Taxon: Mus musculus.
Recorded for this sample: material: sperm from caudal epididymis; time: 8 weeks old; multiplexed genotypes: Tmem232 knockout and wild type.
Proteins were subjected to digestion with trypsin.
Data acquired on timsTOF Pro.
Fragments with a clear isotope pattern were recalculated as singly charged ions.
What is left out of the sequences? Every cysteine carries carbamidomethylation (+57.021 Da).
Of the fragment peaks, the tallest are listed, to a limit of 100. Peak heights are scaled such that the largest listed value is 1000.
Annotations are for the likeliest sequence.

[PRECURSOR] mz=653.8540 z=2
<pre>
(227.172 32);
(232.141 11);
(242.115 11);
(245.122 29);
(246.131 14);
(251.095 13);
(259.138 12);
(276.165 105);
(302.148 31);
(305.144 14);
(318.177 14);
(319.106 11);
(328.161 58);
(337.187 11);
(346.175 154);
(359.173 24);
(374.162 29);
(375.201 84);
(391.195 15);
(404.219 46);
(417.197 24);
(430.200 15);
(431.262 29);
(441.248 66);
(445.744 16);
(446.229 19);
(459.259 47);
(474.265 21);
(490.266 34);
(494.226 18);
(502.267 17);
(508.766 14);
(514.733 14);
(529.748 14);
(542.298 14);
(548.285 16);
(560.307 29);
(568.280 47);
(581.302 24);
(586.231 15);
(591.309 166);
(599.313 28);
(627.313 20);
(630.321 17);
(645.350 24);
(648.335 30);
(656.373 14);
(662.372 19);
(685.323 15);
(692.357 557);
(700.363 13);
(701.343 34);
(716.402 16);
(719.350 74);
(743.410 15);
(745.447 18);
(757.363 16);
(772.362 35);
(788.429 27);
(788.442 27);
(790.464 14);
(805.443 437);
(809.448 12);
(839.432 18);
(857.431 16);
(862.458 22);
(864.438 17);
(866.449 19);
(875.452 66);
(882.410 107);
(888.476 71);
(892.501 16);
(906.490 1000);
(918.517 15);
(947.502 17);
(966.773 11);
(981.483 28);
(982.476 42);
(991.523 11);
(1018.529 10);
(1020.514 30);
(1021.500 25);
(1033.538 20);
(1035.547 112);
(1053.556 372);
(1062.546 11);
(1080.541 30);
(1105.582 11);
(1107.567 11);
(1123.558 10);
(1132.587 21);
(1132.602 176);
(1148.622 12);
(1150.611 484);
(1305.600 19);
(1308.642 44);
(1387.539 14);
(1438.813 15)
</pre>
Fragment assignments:
276.165	y2
391.195	y3
490.266	y4
591.309	y5
692.357	y6
805.443	y7
906.490	y8
1053.556	y9
1150.611	y10
502.267	b5
716.402	b7
1132.587	b11
259.138	y2-NH3
374.162	y3-NH3
888.476	y8-H2O
1035.547	y9-H2O
1132.602	y10-H2O
645.350	prec-NH3^2
346.175	int(PFT)
417.197	int(TTVD)
459.259	int(PFTL)
560.307	int(PFTLT)
Interpretation: GVPFTLTTVDTR - 0.99
Calculated monoisotopic mass: 1305.6929 Da | Precursor error: +0.4 ppm | Bonds covered: 10 of 11 | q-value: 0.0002 | From protein: Chloride intracellular channel protein 3 (Clic3, Q9D7P7) | Taxon: Mus musculus